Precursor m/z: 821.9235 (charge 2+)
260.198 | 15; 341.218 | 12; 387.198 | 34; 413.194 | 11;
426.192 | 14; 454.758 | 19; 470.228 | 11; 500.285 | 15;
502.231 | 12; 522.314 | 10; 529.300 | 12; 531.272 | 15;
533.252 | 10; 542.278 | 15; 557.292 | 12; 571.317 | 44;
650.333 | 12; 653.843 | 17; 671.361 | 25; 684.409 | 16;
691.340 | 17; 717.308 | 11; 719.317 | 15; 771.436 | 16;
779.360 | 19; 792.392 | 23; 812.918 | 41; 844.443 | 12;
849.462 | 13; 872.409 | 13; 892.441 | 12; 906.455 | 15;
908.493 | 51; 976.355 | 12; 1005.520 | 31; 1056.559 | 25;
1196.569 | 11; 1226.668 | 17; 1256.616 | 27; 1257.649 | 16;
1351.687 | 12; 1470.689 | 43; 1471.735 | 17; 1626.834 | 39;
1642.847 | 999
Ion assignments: 387.20 y3, 500.29 y4, 571.32 y5, 684.41 y6, 771.44 y7, 908.49 y8, 454.76 y8++, 872.41 b8, 812.92 prec-H2O++, 1642.85 prec
Candidate peptides:
1. ATMNLGFHSLAIPDR - strong, 90%
Modifications: none
Elemental formula: C72H115N21O21S
Precursor mass error: +1.7 ppm
Intensity explained: 68%
Backbone bonds with an ion: 6 of 14
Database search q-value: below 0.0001
Measured neutral mass: 1641.832 Da
Stretches of unproven order: A1-F7, P13-R15

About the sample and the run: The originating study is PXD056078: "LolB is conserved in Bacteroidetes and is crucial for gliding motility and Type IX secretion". The sample under study is from Flavobacterium johnsoniae. Protease used: trypsin. Acquired on timsTOF Pro.